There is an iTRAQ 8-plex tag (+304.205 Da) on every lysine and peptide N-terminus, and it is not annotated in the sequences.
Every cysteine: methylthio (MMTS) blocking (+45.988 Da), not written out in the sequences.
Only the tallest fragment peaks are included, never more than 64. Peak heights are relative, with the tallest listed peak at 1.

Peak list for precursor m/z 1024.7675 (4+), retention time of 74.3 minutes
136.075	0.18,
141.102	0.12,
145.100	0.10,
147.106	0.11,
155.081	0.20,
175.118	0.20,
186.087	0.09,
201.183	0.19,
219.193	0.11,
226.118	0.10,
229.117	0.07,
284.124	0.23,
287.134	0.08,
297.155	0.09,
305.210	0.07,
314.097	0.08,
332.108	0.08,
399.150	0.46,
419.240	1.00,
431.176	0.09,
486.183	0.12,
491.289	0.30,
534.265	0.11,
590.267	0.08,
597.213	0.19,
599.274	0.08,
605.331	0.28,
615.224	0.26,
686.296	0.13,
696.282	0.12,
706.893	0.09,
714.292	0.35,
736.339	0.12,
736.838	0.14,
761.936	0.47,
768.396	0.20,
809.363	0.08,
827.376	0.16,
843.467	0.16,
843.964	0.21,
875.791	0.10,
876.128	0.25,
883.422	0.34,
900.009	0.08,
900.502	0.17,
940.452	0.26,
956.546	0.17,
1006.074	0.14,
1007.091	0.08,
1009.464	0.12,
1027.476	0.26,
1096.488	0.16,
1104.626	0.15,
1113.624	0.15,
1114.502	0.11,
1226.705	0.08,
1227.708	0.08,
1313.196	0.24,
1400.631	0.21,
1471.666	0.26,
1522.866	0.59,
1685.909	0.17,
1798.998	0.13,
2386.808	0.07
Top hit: WNYDGSSTGQAPGEDSEVILYPQAIFKDPFR (prob. 0.99)
PTMs: only the fixed ones
Calculated monoisotopic mass: 4095.0475 Da
Bonds covered: 19 of 30
Residues whose order the peaks leave open: T8-Q10, P12-E17, P22-A24, F26-K27, P29-F30
Peak assignments: immonium Y = 136.075; internal PG = 155.081; y1 = 175.118; internal GQ = 186.087; internal PQ = 226.118; internal EV = 229.117; internal PGE = 284.124; internal TGQ = 287.134; internal QAP = 297.155; tag ion = 305.210; internal EDS-H2O = 314.097; internal EDS = 332.108; internal PGED = 399.150; y3 = 419.240; internal DSEV = 431.176; internal PGEDS = 486.183; b1 = 491.289; y4 = 534.265; b2 = 605.331; internal PGEDSE = 615.224; y10++ = 761.936; b3 = 768.396; y11++ = 843.467; y11++ iso1 = 843.964; y20+++ = 875.791; y20+++ iso1 = 876.128; b4 = 883.422; y12++ = 900.009; b5 = 940.452; y13++ = 956.546; y14++ = 1006.074; b6-H2O = 1009.464; b6 = 1027.476; b7-H2O = 1096.488; y6 = 1113.624; b7 = 1114.502; y7 = 1226.705; y7 iso1 = 1227.708; y20++ = 1313.196; b10 = 1400.631; b11 = 1471.666; y10 = 1522.866; y11 = 1685.909; y12 = 1798.998

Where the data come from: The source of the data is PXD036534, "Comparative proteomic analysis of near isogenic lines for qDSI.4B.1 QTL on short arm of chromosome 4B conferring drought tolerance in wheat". Material from Triticum aestivum was analysed. Sample conditions: strain: near-isogenic line pair qDSI.4B.1-8; material: flag leaf; time: 7 days after anthesis; fraction: 8. Protease: trypsin. Acquisition instrument: Q Exactive HF.